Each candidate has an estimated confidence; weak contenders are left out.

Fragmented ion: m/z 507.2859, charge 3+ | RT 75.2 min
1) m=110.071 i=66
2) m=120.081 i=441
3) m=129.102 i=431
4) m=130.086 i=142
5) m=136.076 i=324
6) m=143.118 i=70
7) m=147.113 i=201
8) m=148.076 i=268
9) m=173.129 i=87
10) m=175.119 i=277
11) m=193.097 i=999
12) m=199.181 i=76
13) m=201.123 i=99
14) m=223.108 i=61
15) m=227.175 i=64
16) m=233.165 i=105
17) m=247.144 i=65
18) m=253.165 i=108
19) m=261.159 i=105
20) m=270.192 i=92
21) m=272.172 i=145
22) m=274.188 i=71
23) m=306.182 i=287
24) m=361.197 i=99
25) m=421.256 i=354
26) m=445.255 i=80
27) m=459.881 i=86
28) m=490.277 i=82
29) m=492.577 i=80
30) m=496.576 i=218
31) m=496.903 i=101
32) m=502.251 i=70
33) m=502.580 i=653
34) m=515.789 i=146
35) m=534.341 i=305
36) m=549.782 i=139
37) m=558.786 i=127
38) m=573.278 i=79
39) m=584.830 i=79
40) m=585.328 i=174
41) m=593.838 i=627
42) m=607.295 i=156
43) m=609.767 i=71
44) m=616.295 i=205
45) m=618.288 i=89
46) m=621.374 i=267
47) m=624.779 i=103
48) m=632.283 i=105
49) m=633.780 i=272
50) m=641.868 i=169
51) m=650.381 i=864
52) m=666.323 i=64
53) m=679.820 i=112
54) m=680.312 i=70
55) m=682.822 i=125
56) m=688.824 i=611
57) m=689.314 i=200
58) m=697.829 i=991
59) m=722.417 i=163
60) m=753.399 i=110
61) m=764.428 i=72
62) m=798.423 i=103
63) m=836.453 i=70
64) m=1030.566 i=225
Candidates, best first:
  [+57.0215]-YLRPPNTSLFVR | fairly confident, 85%
PTMs: carbamidomethylation on the N-terminus
Monoisotopic mass: 1518.8307 Da
Intensity explained: 49%
Bond coverage: 10 of 11
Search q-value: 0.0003
Organism: Homo sapiens
Measured neutral mass: 1518.836 Da
Annotation: 120.081 imm(F) | 136.076 imm(Y) | 173.129 int. SL-CO | 175.119 y1 | 193.097 a1 | 201.123 int. SL | 233.165 int. LF-CO | 247.144 int. FV | 261.159 int. LF | 270.192 int. LR | 274.188 y2 | 306.182 a2 | 421.256 y3 | 490.277 b3 | 515.789 y9++ | 534.341 y4 | 584.830 y10-H2O++ | 585.328 y10-NH3++ | 593.838 y10++ | 621.374 y5 | 641.868 y11-NH3++ | 650.381 y11++ | 722.417 y6 | 798.423 b6 | 836.453 y7 | 1030.566 y9

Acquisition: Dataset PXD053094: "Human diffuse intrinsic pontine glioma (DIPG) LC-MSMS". Sample origin: Homo sapiens. Sample details: material: anti-Flag immunoprecipitate from whole-cell lysate; extract: Flag affinity pull-down, SDS-PAGE gel bands. Proteolysis: trypsin. MS2 spectra: HCD, acquired on Q Exactive HF.